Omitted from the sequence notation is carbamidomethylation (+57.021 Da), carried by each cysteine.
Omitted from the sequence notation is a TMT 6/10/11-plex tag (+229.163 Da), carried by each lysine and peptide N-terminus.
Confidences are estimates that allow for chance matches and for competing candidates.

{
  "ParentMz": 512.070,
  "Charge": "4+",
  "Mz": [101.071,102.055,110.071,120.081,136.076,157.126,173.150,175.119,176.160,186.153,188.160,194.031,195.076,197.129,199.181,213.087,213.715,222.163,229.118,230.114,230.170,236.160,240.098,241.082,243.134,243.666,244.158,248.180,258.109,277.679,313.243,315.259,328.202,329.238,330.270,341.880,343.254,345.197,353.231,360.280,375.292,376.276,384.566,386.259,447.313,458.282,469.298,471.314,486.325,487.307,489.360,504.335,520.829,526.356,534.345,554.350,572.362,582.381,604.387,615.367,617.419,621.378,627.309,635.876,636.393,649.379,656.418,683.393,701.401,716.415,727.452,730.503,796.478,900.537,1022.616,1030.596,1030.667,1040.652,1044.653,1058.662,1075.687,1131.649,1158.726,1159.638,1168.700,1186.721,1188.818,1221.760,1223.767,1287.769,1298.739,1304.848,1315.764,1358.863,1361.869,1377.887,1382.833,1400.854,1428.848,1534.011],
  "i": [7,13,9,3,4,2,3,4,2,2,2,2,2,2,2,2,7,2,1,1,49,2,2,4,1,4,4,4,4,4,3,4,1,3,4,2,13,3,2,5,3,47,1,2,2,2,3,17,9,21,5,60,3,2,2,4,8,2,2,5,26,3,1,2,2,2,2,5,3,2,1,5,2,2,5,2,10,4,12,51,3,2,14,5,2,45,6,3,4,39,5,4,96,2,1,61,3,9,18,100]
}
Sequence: LQTEKQELLQK - 99%
Formula: C83[13C]12H164N19[15N]3O26 | Explained intensity: 64% | Bonds covered: 10 of 10 | Taxon: Homo sapiens | Measured neutral mass: 2044.251 Da | Stretches of unproven order: none
Fragment assignments: 101.071 imm Q; 102.055 imm E; 230.114 int(QT); 230.170 cleaved tag; 240.098 int(QE-H2O); 243.134 int(EL); 244.158 y2-NH3²⁺; 258.109 int(QE); 315.259 a1; 343.254 b1; 376.276 y1; 471.314 b2; 486.325 y2-H2O; 487.307 y2-NH3; 504.335 y2; 520.829 b5-H2O²⁺; 554.350 b3-H2O; 572.362 b3; 615.367 int(EKQ); 617.419 y3; 649.379 b7-H2O²⁺; 683.393 b4-H2O; 701.401 b4; 716.415 int(QTEK); 730.503 y4; 1030.667 a5; 1040.652 b5-H2O; 1058.662 b5; 1158.726 a6; 1168.700 b6-H2O; 1186.721 b6; 1287.769 a7; 1298.739 b7-NH3; 1315.764 b7; 1400.854 a8; 1428.848 b8

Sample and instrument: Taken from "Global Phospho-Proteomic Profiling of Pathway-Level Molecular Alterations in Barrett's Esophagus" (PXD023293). Sample source (organism): Homo sapiens. Sample details: material: esophageal biopsy; multiplexed: Barrett's esophagus, paired adjacent normal and non-Barrett's control biopsies. Proteins were subjected to digestion with trypsin. Data were collected on Q Exactive HF-X. Where isotope peaks gave a fragment's charge, it was converted to its singly charged m/z.